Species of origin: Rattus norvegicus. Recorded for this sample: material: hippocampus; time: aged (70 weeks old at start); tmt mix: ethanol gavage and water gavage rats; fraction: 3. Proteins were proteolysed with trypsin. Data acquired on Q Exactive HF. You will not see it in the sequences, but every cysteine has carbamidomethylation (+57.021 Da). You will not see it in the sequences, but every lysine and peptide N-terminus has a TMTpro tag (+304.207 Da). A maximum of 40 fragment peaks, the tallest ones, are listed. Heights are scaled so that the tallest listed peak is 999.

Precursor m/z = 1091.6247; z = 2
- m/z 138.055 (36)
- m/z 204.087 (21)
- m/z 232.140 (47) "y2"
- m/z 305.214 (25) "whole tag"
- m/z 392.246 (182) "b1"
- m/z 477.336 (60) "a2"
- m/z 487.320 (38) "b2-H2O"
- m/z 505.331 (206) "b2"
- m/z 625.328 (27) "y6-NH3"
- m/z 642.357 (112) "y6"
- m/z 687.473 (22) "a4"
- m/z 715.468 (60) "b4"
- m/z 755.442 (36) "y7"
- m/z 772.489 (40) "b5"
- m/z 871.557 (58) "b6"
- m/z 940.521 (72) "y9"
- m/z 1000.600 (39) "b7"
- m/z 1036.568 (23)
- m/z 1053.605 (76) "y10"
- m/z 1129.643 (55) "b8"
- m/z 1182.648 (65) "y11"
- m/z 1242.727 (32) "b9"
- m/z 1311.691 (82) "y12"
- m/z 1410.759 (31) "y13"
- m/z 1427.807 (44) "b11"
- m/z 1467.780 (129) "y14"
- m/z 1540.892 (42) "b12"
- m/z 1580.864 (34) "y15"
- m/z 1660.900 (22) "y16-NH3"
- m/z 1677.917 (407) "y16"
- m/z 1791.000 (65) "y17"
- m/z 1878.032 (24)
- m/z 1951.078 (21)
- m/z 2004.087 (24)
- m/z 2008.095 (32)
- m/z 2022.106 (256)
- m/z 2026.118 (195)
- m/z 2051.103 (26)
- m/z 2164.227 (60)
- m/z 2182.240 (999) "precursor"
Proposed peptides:
1. SLPLGVEELGQLPLAEGR (0.99)
Theoretical neutral mass: 2181.2330 Da | Explained intensity: 81% | Bond coverage: 12 of 17 | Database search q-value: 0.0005 | Protein: Regulator of G-protein signaling 14 (Rgs14, O08773) | Position in protein: 218-235 | Neutral mass: 2181.235 Da | Order not shown by the fragments: G10-Q11, P13-E16, G17-R18